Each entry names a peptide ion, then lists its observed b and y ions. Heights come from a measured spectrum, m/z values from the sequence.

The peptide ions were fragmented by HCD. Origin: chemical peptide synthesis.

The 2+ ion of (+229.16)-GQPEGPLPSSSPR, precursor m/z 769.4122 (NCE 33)
175.12;14.0 = y1
272.17;11.0 = y2
287.19;28.0 = b1
359.20;5.0 = y3
415.25;100.0 = b2
446.24;2.0 = y4
512.30;2.0 = b3
533.27;2.0 = y5
630.32;24.0 = y6
641.35;35.0 = b4
698.37;20.0 = b5
795.42;2.0 = b6
840.46;9.0 = y8
897.48;52.0 = y9
908.50;42.0 = b7
1026.52;8.0 = y10
1092.59;5.0 = b9
1123.57;99.0 = y11
1179.62;5.0 = b10
1251.63;5.0 = y12
1266.65;8.0 = b11

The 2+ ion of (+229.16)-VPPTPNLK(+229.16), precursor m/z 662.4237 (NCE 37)
329.24;70.0 = b1
350.73;15.0 = y4²⁺
376.28;13.0 = y1
401.26;4.0 = y5²⁺
426.29;3.0 = b2
449.78;5.0 = y6²⁺
489.36;7.0 = y2
498.31;100.0 = y7²⁺
603.40;5.0 = y3
624.39;3.0 = b4
700.46;51.0 = y4
801.50;11.0 = y5
898.56;18.0 = y6
995.61;87.0 = y7

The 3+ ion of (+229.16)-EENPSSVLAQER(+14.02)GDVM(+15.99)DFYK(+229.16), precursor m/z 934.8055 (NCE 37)
359.21;52.0 = b1
376.28;60.0 = y1
488.26;76.0 = b2
539.34;27.0 = y2
602.30;88.0 = b3
686.41;100.0 = y3
699.35;8.0 = b4
786.38;9.0 = b5
792.41;11.0 = b12²⁺
801.43;27.0 = y4
873.42;34.0 = b6
878.44;69.0 = b14²⁺
927.97;8.0 = b15²⁺
972.48;44.0 = b7
1047.54;9.0 = y6
1059.00;17.0 = b17²⁺
1085.57;27.0 = b8
1101.06;17.0 = y17²⁺
1156.60;38.0 = b9
1158.08;7.0 = y18²⁺
1219.59;9.0 = y8
1284.66;15.0 = b10
1413.71;11.0 = b11

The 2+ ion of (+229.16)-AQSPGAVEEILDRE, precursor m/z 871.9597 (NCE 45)
148.06;2.0 = y1
301.21;85.0 = b1
304.16;100.0 = y2
419.19;7.0 = y3
429.27;69.0 = b2
516.30;42.0 = b3
532.27;7.0 = y4
537.28;3.0 = y9²⁺
645.36;20.0 = y5
670.37;22.0 = b5
741.41;39.0 = b6
774.40;10.0 = y6
840.48;11.0 = b7
903.44;2.0 = y7
969.52;9.0 = b8
1002.51;2.0 = y8
1098.56;16.0 = b9
1130.57;3.0 = y10
1227.62;8.0 = y11
1314.65;3.0 = y12

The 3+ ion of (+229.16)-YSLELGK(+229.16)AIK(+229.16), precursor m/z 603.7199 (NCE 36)
376.28;79.0 = y1
393.23;52.0 = b1
459.33;14.0 = y4²⁺
480.27;30.0 = b2
487.84;44.0 = y5²⁺
489.36;32.0 = y2
544.38;67.0 = y6²⁺
560.40;46.0 = y3
593.35;23.0 = b3
608.91;32.0 = y7²⁺
625.38;45.0 = b7²⁺
660.90;50.0 = b8²⁺
665.45;29.0 = y8²⁺
708.96;100.0 = y9²⁺
717.44;41.0 = b9²⁺
722.39;62.0 = b4
835.48;23.0 = b5
892.50;10.0 = b6
917.65;3.0 = y4
974.68;17.0 = y5
1087.76;8.0 = y6
1216.80;4.0 = y7
1249.76;2.0 = b7
1320.79;2.0 = b8
1329.89;1.0 = y8
1416.92;1.0 = y9

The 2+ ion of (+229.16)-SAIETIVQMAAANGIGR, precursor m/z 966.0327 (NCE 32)
175.12;25.0 = y1
232.14;11.0 = y2
317.20;56.0 = b1
345.22;3.0 = y3
388.24;100.0 = b2
402.25;16.0 = y4
501.32;71.0 = b3
516.29;11.0 = y5
587.33;16.0 = y6
630.37;84.0 = b4
658.36;24.0 = y7
729.40;30.0 = y8
731.41;81.0 = b5
844.50;73.0 = b6
860.44;32.0 = y9
943.57;55.0 = b7
988.50;50.0 = y10
1071.62;41.0 = b8
1087.57;76.0 = y11
1200.65;33.0 = y12
1202.67;24.0 = b9
1273.70;14.0 = b10
1301.70;60.0 = y13
1344.74;12.0 = b11
1415.78;5.0 = b12
1430.74;63.0 = y14
1529.82;3.0 = b13
1543.83;28.0 = y15
1586.84;2.0 = b14
1614.86;24.0 = y16
1756.95;9.0 = b16

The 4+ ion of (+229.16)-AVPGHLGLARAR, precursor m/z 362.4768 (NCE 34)
175.12;14.0 = y1
237.15;1.0 = y4²⁺
246.16;6.0 = y2
293.69;3.0 = y5²⁺
298.52;35.0 = y8³⁺
301.21;54.0 = b1
317.53;2.0 = y9³⁺
322.20;52.0 = y6²⁺
346.21;8.0 = b5²⁺
349.88;10.0 = y10³⁺
378.75;100.0 = y7²⁺
400.28;79.0 = b2
402.75;2.0 = b6²⁺
431.26;5.0 = b7²⁺
447.28;21.0 = y8²⁺
473.29;3.0 = y4
475.79;35.0 = y9²⁺
497.33;3.0 = b3
524.31;18.0 = y10²⁺
554.35;51.0 = b4
601.37;4.0 = b10²⁺
643.40;7.0 = y6
691.41;2.0 = b5
756.48;3.0 = y7

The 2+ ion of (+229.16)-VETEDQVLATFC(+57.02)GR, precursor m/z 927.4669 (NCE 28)
175.12;13.0 = y1
232.14;9.0 = y2
329.24;60.0 = b1
392.17;7.0 = y3
458.28;53.0 = b2
539.24;15.0 = y4
559.33;14.0 = b3
640.29;19.0 = y5
688.37;24.0 = b4
711.32;26.0 = y6
803.40;100.0 = b5
824.41;26.0 = y7
923.48;16.0 = y8
931.46;33.0 = b6
1030.53;36.0 = b7
1051.54;87.0 = y9
1143.61;24.0 = b8
1166.56;22.0 = y10
1214.65;24.0 = b9
1295.60;12.0 = y11
1315.69;15.0 = b10
1396.65;27.0 = y12
1525.70;33.0 = y13

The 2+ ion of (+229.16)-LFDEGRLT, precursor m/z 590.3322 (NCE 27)
120.07;2.0 = y1
233.15;4.0 = y2
343.25;15.0 = b1
446.27;30.0 = y4
474.26;49.0 = b6²⁺
490.32;5.0 = b2
530.80;22.0 = b7²⁺
575.31;84.0 = y5
605.35;100.0 = b3
690.34;5.0 = y6
734.39;32.0 = b4
791.41;4.0 = b5
837.41;16.0 = y7